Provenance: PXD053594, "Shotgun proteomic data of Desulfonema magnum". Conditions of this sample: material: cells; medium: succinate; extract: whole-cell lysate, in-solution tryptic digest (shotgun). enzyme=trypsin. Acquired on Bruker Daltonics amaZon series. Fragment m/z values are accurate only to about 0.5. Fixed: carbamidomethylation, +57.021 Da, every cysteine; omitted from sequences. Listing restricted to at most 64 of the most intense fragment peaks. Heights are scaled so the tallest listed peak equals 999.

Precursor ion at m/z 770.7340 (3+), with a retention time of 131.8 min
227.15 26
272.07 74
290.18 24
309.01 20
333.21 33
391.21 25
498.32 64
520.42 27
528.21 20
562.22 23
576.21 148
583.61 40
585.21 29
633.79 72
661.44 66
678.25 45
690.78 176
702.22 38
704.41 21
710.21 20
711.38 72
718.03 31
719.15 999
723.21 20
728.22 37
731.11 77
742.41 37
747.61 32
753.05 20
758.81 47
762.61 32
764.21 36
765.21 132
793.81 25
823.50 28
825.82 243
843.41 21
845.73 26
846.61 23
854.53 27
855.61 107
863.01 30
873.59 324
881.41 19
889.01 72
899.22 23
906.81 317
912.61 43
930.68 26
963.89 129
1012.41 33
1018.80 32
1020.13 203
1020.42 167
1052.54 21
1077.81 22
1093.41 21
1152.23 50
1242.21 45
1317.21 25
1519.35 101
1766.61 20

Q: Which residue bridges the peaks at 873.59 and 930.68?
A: That is a gap of 57.09, so it matches glycine (G) (residue mass 57.02).

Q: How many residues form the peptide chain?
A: It contains 21 residues.

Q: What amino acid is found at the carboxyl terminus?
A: Lysine (K)

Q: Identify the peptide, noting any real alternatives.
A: TGIIIYVLGNDPSDDAFDEKK 0.99

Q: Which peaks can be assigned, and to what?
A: 719.15 y13^2, 873.59 b8, 906.81 y16^2, 825.82 y15^2, 1020.13 y18^2, 690.78 y12^2, 576.21 y10^2, 765.21 precursor-H2O^3, 963.89 y17^2, 855.61 b8-H2O, 272.07 b3, 633.79 y11^2, 661.44 b6, 498.32 b5, 912.61 b9-H2O, 742.41 b7-H2O, 930.68 b9

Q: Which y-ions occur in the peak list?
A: y10, y11, y12, y13, y15, y16, y17 and y18.